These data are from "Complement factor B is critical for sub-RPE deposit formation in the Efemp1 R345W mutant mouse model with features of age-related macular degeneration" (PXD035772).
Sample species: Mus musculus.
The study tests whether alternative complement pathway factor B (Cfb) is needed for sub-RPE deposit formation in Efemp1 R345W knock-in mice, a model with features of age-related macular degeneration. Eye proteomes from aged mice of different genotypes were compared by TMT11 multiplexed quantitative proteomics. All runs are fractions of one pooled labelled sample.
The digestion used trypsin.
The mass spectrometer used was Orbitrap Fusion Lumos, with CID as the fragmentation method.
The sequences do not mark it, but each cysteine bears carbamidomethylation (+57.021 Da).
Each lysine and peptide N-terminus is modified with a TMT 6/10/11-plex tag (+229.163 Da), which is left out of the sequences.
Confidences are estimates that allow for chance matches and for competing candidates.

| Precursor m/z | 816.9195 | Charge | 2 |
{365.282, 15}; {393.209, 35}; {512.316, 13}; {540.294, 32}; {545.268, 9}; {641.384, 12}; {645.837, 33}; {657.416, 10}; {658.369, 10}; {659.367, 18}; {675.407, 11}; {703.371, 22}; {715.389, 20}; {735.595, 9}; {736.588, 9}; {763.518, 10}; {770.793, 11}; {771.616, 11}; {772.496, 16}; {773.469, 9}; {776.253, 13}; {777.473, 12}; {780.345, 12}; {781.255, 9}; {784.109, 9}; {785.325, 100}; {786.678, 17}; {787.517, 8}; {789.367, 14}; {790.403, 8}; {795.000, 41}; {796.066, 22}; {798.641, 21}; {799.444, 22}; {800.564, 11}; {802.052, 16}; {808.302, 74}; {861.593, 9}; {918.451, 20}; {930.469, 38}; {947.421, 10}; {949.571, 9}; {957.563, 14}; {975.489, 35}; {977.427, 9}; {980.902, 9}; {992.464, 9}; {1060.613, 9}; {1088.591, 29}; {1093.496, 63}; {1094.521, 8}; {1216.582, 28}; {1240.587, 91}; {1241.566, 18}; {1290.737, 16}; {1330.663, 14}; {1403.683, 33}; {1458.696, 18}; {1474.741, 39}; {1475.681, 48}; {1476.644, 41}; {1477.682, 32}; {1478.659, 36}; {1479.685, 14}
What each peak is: 545.268 [y4]; 658.369 [y5]; 715.389 [y6]; 930.469 [y8]; 1093.496 [y9]; 1240.587 [y10]; 540.294 [b2]; 703.371 [b3]; 918.451 [b5]; 975.489 [b6]; 1088.591 [b7]; 1216.582 [b8]; 1330.663 [b9]; 1458.696 [b10]; 512.316 [a2]
ID: YFYNTGLQNQR - firm, 99%
Modified residues: only the fixed ones
Calculated mass: 1631.8259 Da
Intensity explained: 31%
Backbone bonds with an ion: 9 of 10
Protein match: Prolyl endopeptidase (Prep, Q9QUR6)
Position in protein: 88-98
Taxon: Mus musculus
Order not fixed by the main ion series: N4-T5